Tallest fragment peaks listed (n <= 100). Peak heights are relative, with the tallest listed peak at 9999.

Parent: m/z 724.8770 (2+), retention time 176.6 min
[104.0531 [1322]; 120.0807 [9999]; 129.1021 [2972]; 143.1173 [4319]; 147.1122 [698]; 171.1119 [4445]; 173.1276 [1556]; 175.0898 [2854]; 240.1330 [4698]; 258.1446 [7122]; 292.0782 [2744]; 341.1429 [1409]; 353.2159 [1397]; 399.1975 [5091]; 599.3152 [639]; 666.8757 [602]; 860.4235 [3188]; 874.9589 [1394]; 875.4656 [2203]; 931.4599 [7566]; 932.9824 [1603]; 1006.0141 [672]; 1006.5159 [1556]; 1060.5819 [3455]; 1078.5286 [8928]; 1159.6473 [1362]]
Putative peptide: GLSLFANFTVHDK, 99%
Mods: none; Share of listed intensity explained: 73%; Source protein: Carbohydrate-selective porin (oprB-I, Q88P34); Location: 320-332; Observed mass: 1447.739 Da
Annotation: y1 at 147.1122, y3 at 399.1975, y5 at 599.3152, y7 at 860.4235, y8 at 931.4599, y9 at 1078.5286, b2 at 171.1119, b3 at 258.1446, y1-H2O at 129.1021, b3-H2O at 240.1330, b4-H2O at 353.2159, a2 at 143.1173, F immonium at 120.0807

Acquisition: Species sampled: Pseudomonas putida KT2440. Sample details: strain: PaW85 (KT2440 isogenic); material: whole cells; genotype: truA deletion; medium: M9 glucose + casamino acids; time: mid-log phase. Protein digestion was performed with trypsin. Spectrometer: LTQ Orbitrap XL.